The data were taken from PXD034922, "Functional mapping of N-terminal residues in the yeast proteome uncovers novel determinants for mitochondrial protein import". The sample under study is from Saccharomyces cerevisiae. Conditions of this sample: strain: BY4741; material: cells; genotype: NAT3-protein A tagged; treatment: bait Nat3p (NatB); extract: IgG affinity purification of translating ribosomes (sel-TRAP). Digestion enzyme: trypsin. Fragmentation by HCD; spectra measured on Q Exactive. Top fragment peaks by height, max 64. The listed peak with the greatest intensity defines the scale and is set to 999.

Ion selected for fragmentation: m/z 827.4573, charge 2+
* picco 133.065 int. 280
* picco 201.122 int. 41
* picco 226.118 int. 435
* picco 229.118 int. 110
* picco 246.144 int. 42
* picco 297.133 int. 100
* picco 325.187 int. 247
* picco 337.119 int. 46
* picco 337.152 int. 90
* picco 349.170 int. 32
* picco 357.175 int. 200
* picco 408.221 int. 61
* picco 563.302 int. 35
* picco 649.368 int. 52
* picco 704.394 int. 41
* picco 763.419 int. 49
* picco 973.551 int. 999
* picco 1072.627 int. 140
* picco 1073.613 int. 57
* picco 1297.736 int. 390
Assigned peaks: 201.122 a2 | 226.118 int(QP) | 229.118 b2 | 325.187 int(PQV) | 349.170 y3 | 357.175 b3 | 563.302 y5 | 649.368 y12++ | 704.394 y13-H2O++ | 763.419 y7 | 973.551 y9 | 1072.627 y10 | 1073.613 b10-H2O | 1297.736 y12
Peptide matches:
  LDQPQVPLSLTLSDK (confidence 0.99)
Monoisotopic mass: 1652.8985 Da; Precursor mass error: +0.9 ppm; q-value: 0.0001; Source protein: Poly(A) polymerase (PAP1, P29468); Location: 160-174; Species: Saccharomyces cerevisiae; Measured neutral mass: 1652.900 Da; Stretches of unproven order: L1-D2, P4-Q5, P7-L8, S9-L10, T11-L12, S13-K15